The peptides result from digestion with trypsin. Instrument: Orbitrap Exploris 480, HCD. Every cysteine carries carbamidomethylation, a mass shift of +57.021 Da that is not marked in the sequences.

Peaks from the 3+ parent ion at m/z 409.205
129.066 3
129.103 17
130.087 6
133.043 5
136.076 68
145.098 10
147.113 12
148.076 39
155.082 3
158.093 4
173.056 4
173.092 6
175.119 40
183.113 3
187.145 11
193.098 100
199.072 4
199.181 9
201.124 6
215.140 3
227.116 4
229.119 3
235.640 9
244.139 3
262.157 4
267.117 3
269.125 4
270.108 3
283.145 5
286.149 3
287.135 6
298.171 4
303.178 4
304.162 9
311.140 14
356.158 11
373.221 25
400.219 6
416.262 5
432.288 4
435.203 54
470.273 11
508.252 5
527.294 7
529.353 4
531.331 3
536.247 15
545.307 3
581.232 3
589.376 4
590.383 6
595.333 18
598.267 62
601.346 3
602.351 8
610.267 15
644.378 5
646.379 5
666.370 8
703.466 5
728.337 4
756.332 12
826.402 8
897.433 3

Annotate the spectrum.
y1+	175.119
y3+	373.221
y4+	470.273
y4++	235.640
y5+	527.294
b2+	244.139
b4+	536.247
b6+	756.332
y1-NH3+	158.093
b2-NH3+	227.116
a4+	508.252
a6+	728.337
immonium Y	136.076

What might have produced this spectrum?
* SRYEYGPPTR	99%